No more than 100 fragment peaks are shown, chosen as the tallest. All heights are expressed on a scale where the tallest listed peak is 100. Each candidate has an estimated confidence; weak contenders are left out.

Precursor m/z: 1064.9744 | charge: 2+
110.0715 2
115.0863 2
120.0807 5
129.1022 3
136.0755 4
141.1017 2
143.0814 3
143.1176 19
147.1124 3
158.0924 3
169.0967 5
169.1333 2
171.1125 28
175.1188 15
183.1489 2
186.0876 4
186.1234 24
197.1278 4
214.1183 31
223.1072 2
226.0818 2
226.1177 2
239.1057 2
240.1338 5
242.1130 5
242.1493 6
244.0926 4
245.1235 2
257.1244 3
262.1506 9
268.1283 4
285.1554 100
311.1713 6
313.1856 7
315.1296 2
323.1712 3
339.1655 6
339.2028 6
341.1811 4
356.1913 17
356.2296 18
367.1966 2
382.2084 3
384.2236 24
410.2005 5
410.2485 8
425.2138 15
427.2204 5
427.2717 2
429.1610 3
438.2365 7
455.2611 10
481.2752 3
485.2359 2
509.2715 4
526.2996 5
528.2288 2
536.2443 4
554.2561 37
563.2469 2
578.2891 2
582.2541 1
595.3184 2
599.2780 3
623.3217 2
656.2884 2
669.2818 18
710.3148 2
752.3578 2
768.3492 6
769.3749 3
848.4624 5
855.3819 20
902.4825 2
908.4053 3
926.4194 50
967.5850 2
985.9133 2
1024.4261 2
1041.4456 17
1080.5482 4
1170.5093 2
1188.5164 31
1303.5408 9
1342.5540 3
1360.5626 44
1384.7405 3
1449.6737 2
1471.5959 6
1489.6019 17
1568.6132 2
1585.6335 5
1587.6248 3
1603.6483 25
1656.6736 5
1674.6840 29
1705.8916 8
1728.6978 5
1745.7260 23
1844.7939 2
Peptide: AVNVAANEGDFDASVDEYSR
Match confidence: 99%
Alternatives: none
Modified residues: none | Chemical formula: C89H133N25O36 | Precursor error: -0.1 ppm | Matched intensity: 84% | Bond coverage: 18 of 19 | Measured neutral mass: 2127.934 Da
Peak annotations: 115.0863 AA-CO internal, 120.0807 imm. F, 136.0755 imm. Y, 143.0814 AA internal, 143.1176 a2, 158.0924 y1-NH3, 171.1125 b2, 175.1188 y1, 186.0876 AN internal, 186.1234 VN-CO internal, 214.1183 VN internal, 226.0818 NE-H2O internal, 242.1493 VAA internal, 244.0926 NE internal, 245.1235 y2-NH3, 257.1244 AAN internal, 262.1506 y2, 268.1283 b3-NH3, 285.1554 b3, 313.1856 VNV internal, 315.1296 ANE internal, 356.1913 NVAA internal, 356.2296 a4, 367.1966 b4-NH3, 384.2236 b4, 425.2138 y3, 427.2717 a5, 438.2365 b5-NH3, 455.2611 b5, 509.2715 b6-NH3, 526.2996 b6, 536.2443 y4-H2O, 554.2561 y4, 669.2818 y5, 752.3578 b8-NH3, 768.3492 y6, 855.3819 y7, 908.4053 y8-H2O, 926.4194 y8, 1024.4261 y9-NH3, 1041.4456 y9, 1170.5093 y10-H2O, 1188.5164 y10, 1303.5408 y11, 1342.5540 y12-H2O, 1360.5626 y12, 1471.5959 y13-H2O, 1489.6019 y13, 1585.6335 y14-H2O, 1603.6483 y14, 1656.6736 y15-H2O, 1674.6840 y15, 1728.6978 y16-NH3, 1745.7260 y16, 1844.7939 y17

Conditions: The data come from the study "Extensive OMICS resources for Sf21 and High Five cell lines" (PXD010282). The study covers Spodoptera frugiperda and Trichoplusia ni. The proteins were cleaved with trypsin. Fragments with a clear isotope pattern were recalculated as singly charged ions.